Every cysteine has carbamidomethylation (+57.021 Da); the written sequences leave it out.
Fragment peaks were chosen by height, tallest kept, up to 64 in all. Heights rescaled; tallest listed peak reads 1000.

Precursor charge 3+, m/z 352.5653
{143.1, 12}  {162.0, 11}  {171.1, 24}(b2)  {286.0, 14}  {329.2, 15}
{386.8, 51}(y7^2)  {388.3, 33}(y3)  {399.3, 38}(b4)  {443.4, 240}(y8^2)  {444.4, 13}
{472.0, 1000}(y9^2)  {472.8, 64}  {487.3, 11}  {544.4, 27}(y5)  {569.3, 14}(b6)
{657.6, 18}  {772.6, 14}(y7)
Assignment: IGIDLGVLKK
Est. probability: 99%
Other possibilities: nothing close
Formula: C49H90N12O13; Monoisotopic mass: 1054.6750 Da; Share of listed intensity explained: 90%; Bonds covered: 7 of 9; Protein: P146 adhesin like-protein, p97 paralog (p146, Q5ZZM3); Neutral mass: 1054.674 Da

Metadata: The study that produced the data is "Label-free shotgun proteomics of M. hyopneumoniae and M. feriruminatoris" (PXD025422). The study covers Mesomycoplasma hyopneumoniae 232 and Mycoplasma feriruminatoris. Sample conditions: strain: 232; material: cells; medium: Hayflick medium without glucose with 0.5% sodium pyruvate; time: 48 h growth. Protease for the digest: trypsin. Recorded with CID fragmentation (instrument: LTQ Orbitrap Velos). MS2 resolution: low (0.5 m/z tolerance).